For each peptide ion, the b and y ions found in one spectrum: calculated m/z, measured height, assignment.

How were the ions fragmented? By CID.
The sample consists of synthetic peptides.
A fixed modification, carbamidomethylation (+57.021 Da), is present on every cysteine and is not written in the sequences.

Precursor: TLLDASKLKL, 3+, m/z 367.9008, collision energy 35
```text
187.144; 39.0 "y3^2"
215.139; 21.0 "b2"
330.226; 6.0 "y6^2"
387.740; 2.0 "y7^2"
444.282; 100.0 "y8^2"
500.824; 6.0 "y9^2"
501.376; 7.0 "y4"
```

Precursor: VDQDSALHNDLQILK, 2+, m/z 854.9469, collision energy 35
```text
260.197; 5.0 "y2"
343.161; 2.0 "b3"
373.281; 11.0 "y3"
458.188; 5.0 "b4"
490.725; 2.0 "b9^2"
501.340; 7.0 "y4"
545.220; 4.0 "b5"
547.322; 3.0 "y9^2"
548.239; 2.0 "b10^2"
582.840; 2.0 "y10^2"
604.781; 5.0 "b11^2"
614.424; 45.0 "y5"
616.257; 8.0 "b6"
626.356; 26.0 "y11^2"
668.810; 26.0 "b12^2"
683.870; 8.0 "y12^2"
725.352; 14.0 "b13^2"
729.451; 23.0 "y6"
747.899; 55.0 "y13^2"
781.894; 6.0 "b14^2"
805.413; 15.0 "y14^2"
843.493; 46.0 "y7"
866.400; 14.0 "b8"
980.552; 100.0 "y8"
1093.636; 41.0 "y9"
1095.470; 39.0 "b10"
1164.674; 17.0 "y10"
1208.554; 21.0 "b11"
1251.706; 17.0 "y11"
1336.613; 23.0 "b12"
1366.733; 7.0 "y12"
1449.697; 32.0 "b13"
1562.781; 13.0 "b14"
```

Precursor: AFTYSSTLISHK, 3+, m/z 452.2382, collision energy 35
```text
219.113; 8.0 "b2"
242.648; 2.0 "y4^2"
299.190; 2.0 "y5^2"
320.160; 1.0 "b3"
371.204; 4.0 "y3"
436.745; 3.0 "y8^2"
484.288; 7.0 "y4"
518.277; 5.0 "y9^2"
568.801; 100.0 "y10^2"
597.372; 2.0 "y5"
642.335; 4.0 "y11^2"
```

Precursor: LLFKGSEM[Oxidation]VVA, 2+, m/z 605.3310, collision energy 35
```text
189.123; 2.0 "y2"
227.175; 2.0 "b2"
374.244; 3.0 "b3"
461.739; 5.0 "b8^2"
492.247; 3.0 "y9^2"
502.339; 12.0 "b4"
511.273; 54.0 "b9^2"
548.789; 8.0 "y10^2"
559.360; 4.0 "b5"
560.807; 100.0 "b10^2"
564.270; 2.0 "y5"
646.392; 2.0 "b6"
651.302; 1.0 "y6"
708.323; 2.0 "y7"
775.435; 16.0 "b7"
836.418; 4.0 "y8"
922.470; 5.0 "b8"
983.487; 3.0 "y9"
1021.539; 34.0 "b9"
```

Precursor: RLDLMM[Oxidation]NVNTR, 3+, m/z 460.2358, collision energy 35
```text
175.119; 8.0 "y1"
245.143; 2.0 "y4^2"
276.167; 8.0 "y2"
302.164; 5.0 "y5^2"
315.176; 8.0 "b5^2"
375.682; 41.0 "y6^2"
385.219; 5.0 "b3"
388.693; 68.0 "b6^2"
390.210; 100.0 "y3"
441.202; 12.0 "y7^2"
445.715; 27.0 "b7^2"
489.278; 12.0 "y4"
495.249; 76.0 "b8^2"
498.303; 28.0 "b4"
552.270; 4.0 "b9^2"
555.258; 1.0 "y9^2"
602.794; 4.0 "b10^2"
603.321; 44.0 "y5"
629.344; 41.0 "b5"
750.356; 9.0 "y6"
776.379; 6.0 "b6"
890.422; 8.0 "b7"
```

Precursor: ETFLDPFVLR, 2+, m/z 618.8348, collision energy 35
```text
231.098; 2.0 "b2"
288.203; 13.0 "y2"
316.200; 1.0 "y5^2"
378.166; 5.0 "b3"
387.271; 5.0 "y3"
491.250; 6.0 "b4"
503.790; 11.0 "y8^2"
534.340; 2.0 "y4"
554.313; 1.0 "y9^2"
606.277; 11.0 "b5"
631.393; 100.0 "y5"
746.420; 67.0 "y6"
859.504; 19.0 "y7"
949.467; 2.0 "b8"
1006.572; 11.0 "y8"
1062.551; 1.0 "b9"
```

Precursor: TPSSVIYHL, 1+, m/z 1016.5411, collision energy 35
```text
432.224; 17.0 "y3"
472.240; 3.0 "b5"
545.308; 16.0 "y4"
585.324; 17.0 "b6"
644.377; 2.0 "y5"
731.409; 22.0 "y6"
748.388; 17.0 "b7"
818.441; 42.0 "y7"
885.446; 100.0 "b8"
915.493; 6.0 "y8"
```

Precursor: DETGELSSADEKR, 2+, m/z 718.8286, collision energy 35
```text
245.077; 7.0 "b2"
303.214; 21.0 "y2"
346.124; 6.0 "b3"
396.696; 2.0 "y7^2"
403.146; 3.0 "b4"
432.257; 22.0 "y3"
453.238; 7.0 "y8^2"
517.759; 7.0 "y9^2"
532.189; 14.0 "b5"
546.270; 22.0 "y10^2"
547.283; 18.0 "y4"
596.794; 84.0 "y11^2"
618.321; 23.0 "y5"
645.273; 10.0 "b6"
661.315; 53.0 "y12^2"
705.353; 43.0 "y6"
732.305; 4.0 "b7"
792.385; 100.0 "y7"
819.337; 6.0 "b8"
890.374; 5.0 "b9"
905.469; 70.0 "y8"
1005.401; 7.0 "b10"
1034.511; 12.0 "y9"
1091.533; 23.0 "y10"
1134.443; 8.0 "b11"
1192.580; 10.0 "y11"
1262.538; 2.0 "b12"
```

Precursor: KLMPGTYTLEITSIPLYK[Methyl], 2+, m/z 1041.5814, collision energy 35
```text
324.192; 5.0 "y2"
373.227; 15.0 "b3"
437.276; 3.0 "y3"
470.280; 2.0 "b4"
503.276; 5.0 "b9^2"
527.301; 5.0 "b5"
534.329; 92.0 "y4"
539.313; 3.0 "y9^2"
624.339; 3.0 "b11^2"
628.349; 7.0 "b6"
646.379; 2.0 "y11^2"
647.413; 9.0 "y5"
674.863; 2.0 "b12^2"
718.379; 1.0 "b13^2"
727.911; 3.0 "y12^2"
734.445; 29.0 "y6"
778.435; 2.0 "y13^2"
791.412; 12.0 "b7"
806.945; 2.0 "y14^2"
823.447; 6.0 "b15^2"
835.492; 56.0 "y7"
855.472; 70.0 "y15^2"
879.989; 4.0 "b16^2"
892.460; 12.0 "b8"
920.992; 25.0 "y16^2"
948.576; 53.0 "y8"
961.521; 3.0 "b17^2"
977.534; 28.0 "y17^2"
1005.544; 54.0 "b9"
1077.619; 46.0 "y9"
1134.586; 15.0 "b10"
1190.703; 23.0 "y10"
1247.670; 11.0 "b11"
1291.751; 47.0 "y11"
1348.718; 16.0 "b12"
1435.750; 3.0 "b13"
1454.814; 20.0 "y12"
1548.834; 44.0 "b14"
1555.862; 9.0 "y13"
1612.883; 11.0 "y14"
1709.936; 100.0 "y15"
1758.971; 2.0 "b16"
1840.976; 7.0 "y16"
1954.061; 2.0 "y17"
```

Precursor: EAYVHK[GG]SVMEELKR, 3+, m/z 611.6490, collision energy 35
```text
175.119; 3.0 "y1"
201.087; 4.0 "b2"
208.653; 2.0 "y3^2"
273.174; 2.0 "y4^2"
300.642; 2.0 "b5^2"
303.214; 7.0 "y2"
337.695; 5.0 "y5^2"
364.150; 5.0 "b3"
403.215; 30.0 "y6^2"
416.298; 20.0 "y3"
421.711; 3.0 "b6^2"
452.750; 12.0 "y7^2"
463.219; 7.0 "b4"
465.227; 4.0 "b7^2"
496.266; 26.0 "y8^2"
514.762; 4.0 "b8^2"
545.341; 100.0 "y4"
580.282; 13.0 "b9^2"
600.278; 39.0 "b5"
617.335; 28.0 "y9^2"
644.803; 6.0 "b10^2"
674.383; 40.0 "y5"
685.864; 98.0 "y10^2"
709.324; 2.0 "b11^2"
735.398; 24.0 "y11^2"
765.867; 7.0 "b12^2"
805.424; 43.0 "y6"
816.930; 26.0 "y12^2"
829.914; 5.0 "b13^2"
842.416; 2.0 "b6"
852.448; 8.0 "y13^2"
904.492; 10.0 "y7"
929.448; 6.0 "b7"
991.524; 2.0 "y8"
1028.516; 3.0 "b8"
```

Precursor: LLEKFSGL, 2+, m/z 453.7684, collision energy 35
```text
189.123; 3.0 "y2"
227.175; 30.0 "b2"
276.155; 2.0 "y3"
356.218; 3.0 "b3"
388.221; 4.0 "b7^2"
397.226; 8.0 "y7^2"
423.224; 2.0 "y4"
484.313; 1.0 "b4"
551.319; 8.0 "y5"
631.381; 2.0 "b5"
680.361; 100.0 "y6"
718.413; 4.0 "b6"
775.435; 5.0 "b7"
793.445; 7.0 "y7"
```

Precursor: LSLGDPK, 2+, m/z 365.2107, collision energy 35
```text
147.113; 3.0 "y1"
201.123; 30.0 "b2"
244.166; 100.0 "y2"
265.153; 2.0 "y5^2"
308.669; 2.0 "y6^2"
314.207; 1.0 "b3"
359.193; 17.0 "y3"
416.214; 16.0 "y4"
486.256; 84.0 "b5"
529.298; 56.0 "y5"
616.330; 14.0 "y6"
```

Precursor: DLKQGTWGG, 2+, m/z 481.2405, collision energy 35
```text
229.118; 23.0 "b2"
243.140; 1.0 "b4^2"
319.140; 16.0 "y3"
357.213; 8.0 "b3"
367.185; 4.0 "y7^2"
415.214; 17.0 "b7^2"
420.188; 7.0 "y4"
423.727; 11.0 "y8^2"
443.725; 22.0 "b8^2"
485.272; 6.0 "b4"
542.293; 30.0 "b5"
605.268; 36.0 "y6"
643.341; 16.0 "b6"
733.363; 100.0 "y7"
829.420; 18.0 "b7"
```

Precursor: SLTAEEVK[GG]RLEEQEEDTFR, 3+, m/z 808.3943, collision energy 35
```text
302.171; 9.1 "b3"
322.187; 6.1 "y2"
373.208; 3.0 "b4"
423.235; 31.8 "y3"
462.707; 1.5 "y7^2"
486.753; 3.0 "b8^2"
502.251; 6.1 "b5"
527.228; 3.0 "y8^2"
538.262; 31.8 "y4"
564.804; 7.6 "b9^2"
621.346; 18.2 "b10^2"
631.293; 10.6 "b6"
648.291; 3.0 "y10^2"
667.305; 69.7 "y5"
685.867; 40.9 "b11^2"
726.342; 100.0 "y11^2"
730.362; 25.8 "b7"
750.389; 27.3 "b12^2"
796.347; 50.0 "y6"
814.418; 6.1 "b13^2"
847.411; 77.2 "y12^2"
878.939; 19.7 "b14^2"
896.945; 30.3 "y13^2"
924.406; 42.4 "y7"
943.461; 18.2 "b15^2"
961.466; 36.4 "y14^2"
972.500; 13.6 "b8"
1000.974; 9.1 "b16^2"
1025.987; 53.0 "y15^2"
1051.498; 9.1 "b17^2"
1053.448; 86.3 "y8"
1061.506; 43.9 "y16^2"
1112.030; 69.7 "y17^2"
1125.032; 9.1 "b18^2"
1128.601; 6.1 "b9"
1182.491; 36.4 "y9"
1241.685; 6.1 "b10"
1295.575; 6.1 "y10"
1370.727; 9.1 "b11"
1499.770; 4.5 "b12"
```